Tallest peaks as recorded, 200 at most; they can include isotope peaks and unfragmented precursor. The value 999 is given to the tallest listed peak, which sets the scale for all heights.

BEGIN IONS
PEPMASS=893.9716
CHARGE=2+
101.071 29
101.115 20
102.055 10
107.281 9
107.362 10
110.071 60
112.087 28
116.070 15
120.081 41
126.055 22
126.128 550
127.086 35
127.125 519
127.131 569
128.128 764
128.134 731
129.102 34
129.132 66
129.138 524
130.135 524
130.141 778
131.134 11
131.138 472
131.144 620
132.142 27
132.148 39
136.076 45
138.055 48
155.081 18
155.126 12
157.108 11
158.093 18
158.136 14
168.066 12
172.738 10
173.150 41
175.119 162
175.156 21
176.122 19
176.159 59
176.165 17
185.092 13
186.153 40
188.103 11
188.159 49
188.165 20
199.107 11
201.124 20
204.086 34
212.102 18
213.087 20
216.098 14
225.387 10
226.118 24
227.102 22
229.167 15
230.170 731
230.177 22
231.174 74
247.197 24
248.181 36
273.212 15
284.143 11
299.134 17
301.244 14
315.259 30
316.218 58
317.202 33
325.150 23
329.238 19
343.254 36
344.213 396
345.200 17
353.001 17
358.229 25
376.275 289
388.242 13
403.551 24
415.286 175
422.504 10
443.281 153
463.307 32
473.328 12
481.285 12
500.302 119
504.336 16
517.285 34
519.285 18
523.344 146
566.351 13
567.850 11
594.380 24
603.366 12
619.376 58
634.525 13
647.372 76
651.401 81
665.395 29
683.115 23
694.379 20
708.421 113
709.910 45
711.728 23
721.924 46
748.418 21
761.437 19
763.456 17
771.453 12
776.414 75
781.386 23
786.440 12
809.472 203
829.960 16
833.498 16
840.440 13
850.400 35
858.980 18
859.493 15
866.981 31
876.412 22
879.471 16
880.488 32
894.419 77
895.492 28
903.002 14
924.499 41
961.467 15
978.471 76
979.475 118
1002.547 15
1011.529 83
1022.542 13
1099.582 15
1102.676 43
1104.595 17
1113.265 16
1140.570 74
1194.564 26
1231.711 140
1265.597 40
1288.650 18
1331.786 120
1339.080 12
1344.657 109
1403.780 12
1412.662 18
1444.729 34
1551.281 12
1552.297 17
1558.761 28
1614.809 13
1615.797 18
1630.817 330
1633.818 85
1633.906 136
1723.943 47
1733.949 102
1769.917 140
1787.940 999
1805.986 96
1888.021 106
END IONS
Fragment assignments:
376.275	y1 +K[TMT6plex]
523.344	y2 +F
594.380	y3 +A
651.401	y4 +G
708.421	y5 +G
809.472	y6 +T
924.499	y7 +D
1011.529	y8 +S
1140.570	y9 +E
1344.657	y11 +GF
344.213	b1 +[TMT6plex]-N
443.281	b2 +V
500.302	b3 +G
647.372	b4 +F
776.414	b5 +E
978.471	b7 +SD
316.218	a1
415.286	a2
619.376	a4
748.418	a5
216.098	internal-TGG
102.055	imm E
120.081	imm F
230.170	cleaved tag
126.128	tag reporter
127.125	tag reporter
127.131	tag reporter
128.128	tag reporter
128.134	tag reporter
129.132	tag reporter
129.138	tag reporter
130.135	tag reporter
130.141	tag reporter
131.134	tag reporter
131.138	tag reporter
131.144	tag reporter
132.142	tag reporter iso1
132.148	tag reporter iso1
231.174	cleaved tag iso1
Putative peptide: [TMT6plex]-NVGFESDTGGAFK[TMT6plex] (prob. 0.99)
PTMs: a TMT 6/10/11-plex tag on the N-terminus and a TMT 6/10/11-plex tag on K13 | Molecular formula: C74[13C]8H125N17[15N]2O25 | Calculated monoisotopic mass: 1785.9303 Da | Backbone bonds with an ion: 12 of 12 | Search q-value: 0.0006 | Protein match: Nuclear pore complex protein Nup50 (NUP50, Q9UKX7) | Observed mass: 1785.929 Da | Stretches of unproven order: none

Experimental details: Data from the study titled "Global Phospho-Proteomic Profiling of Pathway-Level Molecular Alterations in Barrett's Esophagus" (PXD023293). Species: Homo sapiens. Sample details: material: esophageal biopsy; multiplexed: Barrett's esophagus, paired adjacent normal and non-Barrett's control biopsies. enzyme=trypsin. The spectra were recorded on Q Exactive HF-X. Fragment m/z values are singly charged equivalents where a charge could be assigned, and as recorded otherwise.